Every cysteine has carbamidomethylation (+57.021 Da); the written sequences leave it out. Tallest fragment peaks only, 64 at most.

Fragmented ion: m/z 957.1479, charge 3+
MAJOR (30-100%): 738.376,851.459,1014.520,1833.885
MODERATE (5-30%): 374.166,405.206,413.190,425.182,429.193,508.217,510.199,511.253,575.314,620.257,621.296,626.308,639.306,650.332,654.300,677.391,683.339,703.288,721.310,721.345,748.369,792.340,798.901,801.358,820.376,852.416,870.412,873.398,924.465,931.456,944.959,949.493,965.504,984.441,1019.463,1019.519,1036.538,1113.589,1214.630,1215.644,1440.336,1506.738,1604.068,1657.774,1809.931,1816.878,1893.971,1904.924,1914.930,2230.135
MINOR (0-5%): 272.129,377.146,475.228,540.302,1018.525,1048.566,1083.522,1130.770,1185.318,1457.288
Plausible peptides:
- NYFTLVNLAPETEYTVYIYAVSGNK [confident]
Chemical formula: C134H197N29O41
Theoretical neutral mass: 2868.4222 Da
Share of listed intensity explained: 54%
Backbone bonds with an ion: 13 of 24
Ions assigned: 738.376 b6+, 1014.520 y9+, 1833.885 y16+, 851.459 y8+, 965.504 b8+, 405.206 y4+, 1113.589 y10+, 621.296 b5-H2O+, 639.306 b5+, 575.314 y6+, 1036.538 b9+, 1019.519 b9-NH3+, 1904.924 y17+, 721.345 b6-NH3+, 852.416 b7+, 508.217 b4-H2O+, 1214.630 y11+, 425.182 b3+, 511.253 internal YIYA, 1506.738 y13+, 1018.525 b9-H2O+

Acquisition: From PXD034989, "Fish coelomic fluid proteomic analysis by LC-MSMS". The proteins had been digested by trypsin. Which instrument? timsTOF Pro.